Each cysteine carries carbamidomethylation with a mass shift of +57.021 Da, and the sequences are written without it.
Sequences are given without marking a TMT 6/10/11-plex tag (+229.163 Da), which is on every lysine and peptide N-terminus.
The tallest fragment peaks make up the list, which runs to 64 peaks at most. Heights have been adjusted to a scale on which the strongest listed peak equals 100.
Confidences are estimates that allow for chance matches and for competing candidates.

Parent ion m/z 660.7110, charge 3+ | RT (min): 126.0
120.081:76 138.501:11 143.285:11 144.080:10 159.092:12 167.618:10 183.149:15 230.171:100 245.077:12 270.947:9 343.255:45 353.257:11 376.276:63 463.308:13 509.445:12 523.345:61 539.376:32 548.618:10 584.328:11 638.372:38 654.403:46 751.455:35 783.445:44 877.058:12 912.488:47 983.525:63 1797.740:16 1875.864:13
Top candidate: LPVDEEAFVIDFK
Conf.: 99%
Mods: only the fixed ones | Error: +4.6 ppm | Share of listed intensity explained: 79% | Bond coverage: 10 of 12 | Protein match: Peptidyl-glycine alpha-amidating monooxygenase (Pam, P97467) | Species: Mus musculus
Ions assigned: 120.081 = immonium F | 230.171 = intact tag | 245.077 = int DE | 343.255 = b1 | 376.276 = y1 | 523.345 = y2 | 539.376 = b3 | 638.372 = y3 | 654.403 = b4 | 751.455 = y4 | 783.445 = b5 | 912.488 = b6 | 983.525 = b7

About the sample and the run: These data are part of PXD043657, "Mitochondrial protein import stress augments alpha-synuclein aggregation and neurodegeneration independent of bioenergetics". This one is from Mus musculus. Sample details: material: spinal cord, Triton X-100 insoluble fraction; extract: 0.5% Triton X-100 insoluble fraction. Digestion of the proteins employed trypsin. Spectrometer: Orbitrap Fusion Lumos.